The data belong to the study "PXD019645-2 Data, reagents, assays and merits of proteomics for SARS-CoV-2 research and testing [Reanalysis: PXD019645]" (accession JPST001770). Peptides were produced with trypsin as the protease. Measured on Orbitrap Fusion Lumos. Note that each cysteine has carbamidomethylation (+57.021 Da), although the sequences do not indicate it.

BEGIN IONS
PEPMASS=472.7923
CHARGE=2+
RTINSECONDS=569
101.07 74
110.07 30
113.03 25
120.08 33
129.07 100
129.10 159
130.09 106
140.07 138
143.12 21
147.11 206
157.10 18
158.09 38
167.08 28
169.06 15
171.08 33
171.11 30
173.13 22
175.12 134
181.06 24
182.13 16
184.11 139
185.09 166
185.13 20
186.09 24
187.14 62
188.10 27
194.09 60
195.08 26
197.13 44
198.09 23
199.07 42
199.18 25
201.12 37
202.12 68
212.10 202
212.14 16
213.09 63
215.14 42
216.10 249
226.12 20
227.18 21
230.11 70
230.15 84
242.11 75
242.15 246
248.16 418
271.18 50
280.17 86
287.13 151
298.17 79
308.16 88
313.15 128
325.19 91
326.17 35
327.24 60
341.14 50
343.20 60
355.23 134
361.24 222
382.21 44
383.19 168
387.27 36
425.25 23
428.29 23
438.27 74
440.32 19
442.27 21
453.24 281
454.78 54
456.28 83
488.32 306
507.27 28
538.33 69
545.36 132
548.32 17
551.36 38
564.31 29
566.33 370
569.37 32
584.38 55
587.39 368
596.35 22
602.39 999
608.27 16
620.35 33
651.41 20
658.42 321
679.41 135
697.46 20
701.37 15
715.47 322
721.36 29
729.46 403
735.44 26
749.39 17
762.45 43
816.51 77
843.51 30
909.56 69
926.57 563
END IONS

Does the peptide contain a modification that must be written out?
None to report.

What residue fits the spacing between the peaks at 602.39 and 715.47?
The gap is 113.08, which matches leucine or isoleucine (L/I), residue mass 113.08.

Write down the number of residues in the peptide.
Its length is 9 residues.

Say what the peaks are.
147.11 -> y1 +K, 248.16 -> y2 +T, 361.24 -> y3 +L, 545.36 -> y5 +AL, 602.39 -> y6 +G, 715.47 -> y7 +I, 816.51 -> y8 +T, 230.11 -> b2 +QT, 343.20 -> b3 +I, 129.10 -> y1-H2O, 130.09 -> y1-NH3, 230.15 -> y2-H2O, 584.38 -> y6-H2O, 697.46 -> y7-H2O, 212.10 -> b2-H2O, 213.09 -> b2-NH3, 325.19 -> b3-H2O, 326.17 -> b3-NH3, 382.21 -> b4-H2O, 383.19 -> b4-NH3, 453.24 -> b5-H2O, 566.33 -> b6-H2O, 679.41 -> b7-H2O, 101.07 -> a1, 202.12 -> a2, 129.07 -> internal GA, 143.12 -> internal IG-CO, 171.11 -> internal IG, 185.13 -> internal AL, 187.14 -> internal TI-CO, 197.13 -> internal TI-H2O, 199.18 -> internal LL-CO, 215.14 -> internal TI, 227.18 -> internal LL, 242.15 -> internal IGA, 355.23 -> internal IGAL

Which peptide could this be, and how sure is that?
QTIGALLTK
Conf.: 99%
Alternatives: none in contention

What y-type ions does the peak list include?
y1, y2, y3, y5, y6, y7 and y8.